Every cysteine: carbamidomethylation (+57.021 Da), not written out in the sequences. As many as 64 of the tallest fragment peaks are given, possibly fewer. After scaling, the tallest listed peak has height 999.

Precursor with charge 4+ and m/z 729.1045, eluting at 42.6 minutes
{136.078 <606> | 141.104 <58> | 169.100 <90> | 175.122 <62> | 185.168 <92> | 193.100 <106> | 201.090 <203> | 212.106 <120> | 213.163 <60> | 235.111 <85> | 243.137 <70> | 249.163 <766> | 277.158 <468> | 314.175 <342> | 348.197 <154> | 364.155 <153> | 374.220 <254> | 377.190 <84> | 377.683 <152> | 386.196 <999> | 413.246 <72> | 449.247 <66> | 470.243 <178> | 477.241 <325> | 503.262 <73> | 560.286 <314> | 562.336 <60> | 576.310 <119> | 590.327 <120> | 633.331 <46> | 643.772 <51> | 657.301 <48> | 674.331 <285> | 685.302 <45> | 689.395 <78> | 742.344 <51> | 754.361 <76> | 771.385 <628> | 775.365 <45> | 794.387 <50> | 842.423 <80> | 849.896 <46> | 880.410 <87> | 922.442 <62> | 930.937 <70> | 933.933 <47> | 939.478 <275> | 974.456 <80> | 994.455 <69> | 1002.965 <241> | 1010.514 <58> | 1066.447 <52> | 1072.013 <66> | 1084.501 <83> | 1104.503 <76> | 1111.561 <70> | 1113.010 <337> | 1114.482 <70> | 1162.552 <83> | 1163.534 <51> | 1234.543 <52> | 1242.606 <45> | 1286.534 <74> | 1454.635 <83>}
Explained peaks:
175.122 y1 +R
374.220 y4 +GAA
503.262 y5 +E
560.286 y6 +G
674.331 y7 +N
771.385 y8 +P
386.196 y8++
842.423 y9 +A
939.478 y10 +P
470.243 y10++
1010.514 y11 +A
1111.561 y12 +T
1242.606 y13 +M
794.387 y16++ +AHH
880.410 y18++ +GD
930.937 y19++ +T
974.456 y20++ +S
1002.965 y21++ +G
1084.501 y22++ +Y
1113.010 y23++ +G
742.344 y23+++
1162.552 y24++ +V
775.365 y24+++
277.158 b2 +IY
348.197 b3 +A
477.241 b4 +E
590.327 b5 +L
689.395 b6 +V
1072.013 b21++
657.301 y7-NH3
754.361 y8-NH3
377.190 y8-H2O++
377.683 y8-NH3++
922.442 y10-NH3
994.455 y21-NH3++
1104.503 y23-NH3++
249.163 a2
449.247 a4
141.104 AP-CO internal
169.100 AP internal
185.168 LV-CO internal
201.090 AE internal
212.106 PN internal
213.163 LV internal
235.111 YA internal
243.137 EL internal
314.175 AEL internal
364.155 YAE internal
413.246 AELV internal
136.078 Y immonium
Best hit: IYAELVGYGSTGDAHHMTAPAPNGEGAAR (99%)
Formula: C125H189N37O42S | Theoretical neutral mass: 2912.3512 Da | Error: +12.9 ppm | Explained intensity: 91% | Cleavages seen: 22 of 28 | From protein: 3-oxoacyl-[acyl-carrier-protein] synthase 2 (fabF, A0A1D2KUI8) | Residues: 252-280

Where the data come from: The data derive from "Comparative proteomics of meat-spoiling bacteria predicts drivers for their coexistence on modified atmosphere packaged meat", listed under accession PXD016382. The sample: material: bacterial cells; medium: meat simulation medium; time: exponential growth phase. Peptides were produced with trypsin as the protease. Tandem mass spectra were obtained on Q Exactive HF-X by means of HCD fragmentation.